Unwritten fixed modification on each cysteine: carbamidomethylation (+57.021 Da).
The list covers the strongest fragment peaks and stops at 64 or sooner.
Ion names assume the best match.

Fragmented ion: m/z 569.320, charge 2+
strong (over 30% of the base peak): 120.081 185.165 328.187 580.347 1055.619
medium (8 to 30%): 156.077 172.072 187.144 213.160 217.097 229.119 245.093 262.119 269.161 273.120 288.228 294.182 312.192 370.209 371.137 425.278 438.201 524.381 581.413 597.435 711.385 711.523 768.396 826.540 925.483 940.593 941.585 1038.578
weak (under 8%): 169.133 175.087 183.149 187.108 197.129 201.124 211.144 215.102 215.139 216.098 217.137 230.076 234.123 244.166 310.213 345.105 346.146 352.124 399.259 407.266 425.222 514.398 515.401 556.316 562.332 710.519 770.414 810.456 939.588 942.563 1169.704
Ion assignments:
* 156.077 = y1
* 269.161 = y2
* 370.209 = y3
* 580.347 = y5
* 711.385 = y6
* 810.456 = y7
* 925.483 = y8
* 213.160 = b2
* 328.187 = b3
* 562.332 = y5-H2O
* 185.165 = a2
* 294.182 = internal-PLT-H2O
* 312.192 = internal-PLT
* 346.146 = internal-DVM
* 425.278 = internal-PLTL
Proposed sequence: VLDVMPLTLH (prob. 0.99)
Mods: none | Formula: C52H88N12O14S | Monoisotopic mass: 1136.6264 Da | Matched intensity: 37% | Bond coverage: 7 of 9 | Source protein: ATP-dependent RNA helicase DDX24 (Ddx24, Q9ESV0) | Residues: 609-618 | Measured neutral mass: 1136.625 Da | Termini: one end was not made by the enzyme

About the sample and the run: Sample species: Mus musculus. Sample conditions: strain: EGFP-SSC cell line; material: spermatogonial stem cell lysate; time: 48 h differentiation co-culture; extract: biotin-streptavidin peptide pull-down, on-bead digest. Protein cleavage by trypsin. Spectrometer: Orbitrap Fusion Lumos. The peak lists were processed by MaxQuant, which moves fragments of known charge to their 1+ m/z.